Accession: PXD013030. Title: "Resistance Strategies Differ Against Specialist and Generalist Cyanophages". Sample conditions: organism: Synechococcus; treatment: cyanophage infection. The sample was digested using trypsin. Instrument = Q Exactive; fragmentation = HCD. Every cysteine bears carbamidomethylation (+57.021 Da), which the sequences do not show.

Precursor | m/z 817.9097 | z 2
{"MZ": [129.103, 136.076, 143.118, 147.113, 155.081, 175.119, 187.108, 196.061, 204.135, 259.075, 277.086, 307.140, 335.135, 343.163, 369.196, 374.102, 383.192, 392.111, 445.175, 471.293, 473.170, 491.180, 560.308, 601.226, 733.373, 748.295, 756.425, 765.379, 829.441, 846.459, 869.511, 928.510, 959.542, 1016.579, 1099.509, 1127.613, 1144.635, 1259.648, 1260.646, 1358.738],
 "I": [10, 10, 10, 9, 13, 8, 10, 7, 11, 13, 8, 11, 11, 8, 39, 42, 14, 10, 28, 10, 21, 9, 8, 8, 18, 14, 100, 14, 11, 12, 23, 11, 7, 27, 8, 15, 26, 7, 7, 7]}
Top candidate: EM(ox)DVQFIPVEQGVK
Conf.: 98%
Could also be: none in contention
Formula: C72H115N17O24S; Precursor mass error: +1.6 ppm; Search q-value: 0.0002; Neutral mass: 1633.805 Da; Residues whose order the peaks leave open: E1-M2, P8-V9, E10-V13
Annotated peaks:
mz,ion
129.10,y1-H2O
147.11,y1
259.08,b2-H2O
277.09,b2
343.16,internal DVQ
374.10,b3-H2O
392.11,b3
473.17,b4-H2O
491.18,b4
560.31,y5
601.23,b5-H2O
748.30,b6-H2O
756.43,y7
869.51,y8
1016.58,y9
1127.61,y10-NH3
1144.64,y10
1358.74,y12